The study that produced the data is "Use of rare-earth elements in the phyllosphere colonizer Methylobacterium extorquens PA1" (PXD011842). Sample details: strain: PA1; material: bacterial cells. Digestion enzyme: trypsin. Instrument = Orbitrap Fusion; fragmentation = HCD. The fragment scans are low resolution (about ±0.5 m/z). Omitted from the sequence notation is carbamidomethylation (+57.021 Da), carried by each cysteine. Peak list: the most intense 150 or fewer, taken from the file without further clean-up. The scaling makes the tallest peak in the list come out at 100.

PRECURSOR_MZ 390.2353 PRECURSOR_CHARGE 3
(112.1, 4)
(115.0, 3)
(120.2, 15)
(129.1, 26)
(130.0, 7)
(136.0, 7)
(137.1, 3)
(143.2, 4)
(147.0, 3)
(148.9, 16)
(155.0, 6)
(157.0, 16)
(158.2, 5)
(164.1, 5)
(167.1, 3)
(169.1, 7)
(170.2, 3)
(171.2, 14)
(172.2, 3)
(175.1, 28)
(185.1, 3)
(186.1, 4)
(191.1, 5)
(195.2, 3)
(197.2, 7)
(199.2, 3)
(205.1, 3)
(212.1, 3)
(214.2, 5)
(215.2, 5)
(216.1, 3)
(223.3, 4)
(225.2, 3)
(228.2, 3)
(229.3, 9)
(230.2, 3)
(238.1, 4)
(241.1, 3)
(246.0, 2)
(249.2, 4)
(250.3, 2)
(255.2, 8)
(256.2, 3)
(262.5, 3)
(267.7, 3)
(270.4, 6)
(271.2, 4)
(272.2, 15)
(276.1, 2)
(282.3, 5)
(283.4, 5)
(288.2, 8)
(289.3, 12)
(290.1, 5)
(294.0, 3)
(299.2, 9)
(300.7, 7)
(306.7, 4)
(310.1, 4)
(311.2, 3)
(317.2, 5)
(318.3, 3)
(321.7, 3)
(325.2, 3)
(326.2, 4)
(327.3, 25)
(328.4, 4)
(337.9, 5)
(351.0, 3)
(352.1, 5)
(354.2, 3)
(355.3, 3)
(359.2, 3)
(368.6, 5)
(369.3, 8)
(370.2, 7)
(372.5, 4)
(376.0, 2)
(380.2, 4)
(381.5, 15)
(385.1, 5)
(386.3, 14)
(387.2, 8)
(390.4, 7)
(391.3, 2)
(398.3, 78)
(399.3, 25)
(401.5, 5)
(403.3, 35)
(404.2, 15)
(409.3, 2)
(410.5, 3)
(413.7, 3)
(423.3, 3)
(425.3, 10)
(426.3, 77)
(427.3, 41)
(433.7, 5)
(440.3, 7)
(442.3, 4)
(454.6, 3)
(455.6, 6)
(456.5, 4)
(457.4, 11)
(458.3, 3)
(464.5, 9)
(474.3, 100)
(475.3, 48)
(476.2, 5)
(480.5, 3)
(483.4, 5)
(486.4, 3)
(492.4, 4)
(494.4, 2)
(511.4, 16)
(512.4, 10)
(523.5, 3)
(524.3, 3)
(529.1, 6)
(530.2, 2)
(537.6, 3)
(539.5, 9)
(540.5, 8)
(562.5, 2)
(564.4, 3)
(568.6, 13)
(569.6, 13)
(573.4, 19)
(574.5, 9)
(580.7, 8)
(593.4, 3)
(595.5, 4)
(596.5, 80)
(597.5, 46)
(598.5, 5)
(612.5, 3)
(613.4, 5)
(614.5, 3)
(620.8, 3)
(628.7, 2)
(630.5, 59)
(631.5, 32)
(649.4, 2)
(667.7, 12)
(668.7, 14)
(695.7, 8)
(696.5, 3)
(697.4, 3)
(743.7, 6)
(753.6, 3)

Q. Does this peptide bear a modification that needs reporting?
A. Modifications to report: none.

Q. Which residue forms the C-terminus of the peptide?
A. That is arginine (R).

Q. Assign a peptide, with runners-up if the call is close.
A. RGLVLGVANNR, 99%

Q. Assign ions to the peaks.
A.
129.1	a1
175.1	y1
214.2	b2
272.2	y2-NH3
289.3	y2
327.3	b3
386.3	y3-NH3
398.3	a4
403.3	y3
426.3	b4
474.3	y4
539.5	b5
573.4	y5
574.5	y5 iso1
596.5	b6
630.5	y6
631.5	y6 iso1

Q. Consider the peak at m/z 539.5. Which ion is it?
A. The peak at m/z 539.5 is the ion b5, which here means the first 5 residues (RGLVL), charge 1+.

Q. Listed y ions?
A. y1, y2, y3, y4, y5 and y6.